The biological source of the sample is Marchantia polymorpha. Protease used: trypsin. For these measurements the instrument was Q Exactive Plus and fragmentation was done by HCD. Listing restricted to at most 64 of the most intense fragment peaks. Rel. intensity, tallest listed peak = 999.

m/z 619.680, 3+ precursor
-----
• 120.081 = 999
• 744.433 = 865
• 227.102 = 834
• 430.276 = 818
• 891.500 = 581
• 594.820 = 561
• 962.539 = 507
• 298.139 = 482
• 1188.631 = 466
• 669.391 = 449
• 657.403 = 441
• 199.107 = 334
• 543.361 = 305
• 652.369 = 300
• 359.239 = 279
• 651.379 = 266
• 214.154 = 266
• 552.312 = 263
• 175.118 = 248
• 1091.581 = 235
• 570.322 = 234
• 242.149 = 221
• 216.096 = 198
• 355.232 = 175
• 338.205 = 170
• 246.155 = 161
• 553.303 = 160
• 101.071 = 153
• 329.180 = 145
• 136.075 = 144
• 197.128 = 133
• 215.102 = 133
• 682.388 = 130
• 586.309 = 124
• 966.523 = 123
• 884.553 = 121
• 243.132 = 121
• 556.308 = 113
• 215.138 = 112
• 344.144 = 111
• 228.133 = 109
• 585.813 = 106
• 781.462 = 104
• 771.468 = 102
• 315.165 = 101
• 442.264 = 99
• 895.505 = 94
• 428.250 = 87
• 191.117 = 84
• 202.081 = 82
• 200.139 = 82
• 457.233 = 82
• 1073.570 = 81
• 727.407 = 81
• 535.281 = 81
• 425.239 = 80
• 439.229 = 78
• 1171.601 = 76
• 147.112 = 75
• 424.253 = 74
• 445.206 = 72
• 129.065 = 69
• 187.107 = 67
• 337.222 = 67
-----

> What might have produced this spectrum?
- QILSQVPEAFSNLALAR [near certain, 99%]

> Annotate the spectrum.
y1 175.118
y2 246.155
y3 359.239
y4 430.276
y5 543.361
y6 657.403
y7 744.433
y8 891.500
y9 962.539
y10 1091.581
y11 1188.631
y11++ 594.820
b2 242.149
b3 355.232
b4 442.264
b5 570.322
b6 669.391
b9 966.523
y7-NH3 727.407
y10-H2O 1073.570
y11-NH3 1171.601
y11-H2O++ 585.813
y11-NH3++ 586.309
b3-H2O 337.222
b3-NH3 338.205
b4-H2O 424.253
b4-NH3 425.239
b5-H2O 552.312
b6-H2O 651.379
b6-NH3 652.369
a1 101.071
a2 214.154
int(VP) 197.128
int(PE-CO) 199.107
int(QV-CO) 200.139
int(SN) 202.081
int(SQ) 216.096
int(PE) 227.102
int(QV) 228.133
int(PEA) 298.139
int(SQV) 315.165
int(LSQ) 329.180
int(LSQV) 428.250
int(PEAF) 445.206
immonium F 120.081

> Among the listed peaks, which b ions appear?
b2, b3, b4, b5, b6 and b9.